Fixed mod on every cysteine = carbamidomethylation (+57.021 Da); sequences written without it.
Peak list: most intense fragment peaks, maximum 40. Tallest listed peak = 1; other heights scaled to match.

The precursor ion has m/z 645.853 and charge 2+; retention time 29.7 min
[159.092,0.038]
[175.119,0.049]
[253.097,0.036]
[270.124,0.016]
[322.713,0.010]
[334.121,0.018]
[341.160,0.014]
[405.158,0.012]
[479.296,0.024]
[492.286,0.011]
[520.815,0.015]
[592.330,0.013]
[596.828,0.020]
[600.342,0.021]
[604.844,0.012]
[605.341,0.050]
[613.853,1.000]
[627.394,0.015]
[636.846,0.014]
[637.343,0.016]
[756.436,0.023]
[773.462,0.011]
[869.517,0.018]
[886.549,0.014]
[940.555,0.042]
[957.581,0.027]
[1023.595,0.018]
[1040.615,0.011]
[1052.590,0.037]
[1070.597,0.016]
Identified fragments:
* 159.092 = W immonium
* 175.119 = y1
* 270.124 = b2-CH4SO
* 322.713 = y5(2+)
* 334.121 = b2
* 341.160 = b3-CH4SO
* 405.158 = b3
* 479.296 = y8(2+)
* 613.853 = precursor-CH4SO(2+)
* 627.394 = y5-NH3
* 636.846 = precursor-H2O(2+)
* 637.343 = precursor-NH3(2+)
* 756.436 = y6-NH3
* 773.462 = y6
* 869.517 = y7-NH3
* 886.549 = y7
* 940.555 = y8-NH3
* 957.581 = y8
* 1040.615 = y9-CH4SO
* 1052.590 = b9-CH4SO
Candidate: WM[Oxidation]ALESILRR (probable); or W[Oxidation]MALESILRR (unlikely)
The peaks do not settle the modification site.
Intensity explained: 87%
Backbone bonds with an ion: 5 of 9
Stretches of unproven order: W1-M2, S6-R9

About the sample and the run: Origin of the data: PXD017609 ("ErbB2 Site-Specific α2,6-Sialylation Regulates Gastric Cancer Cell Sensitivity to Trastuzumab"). The material is from Homo sapiens. Recorded for this sample: material: ErbB2 immunoprecipitate, gel band. Proteins were subjected to digestion with trypsin. Spectra were recorded on Orbitrap Fusion using HCD fragmentation.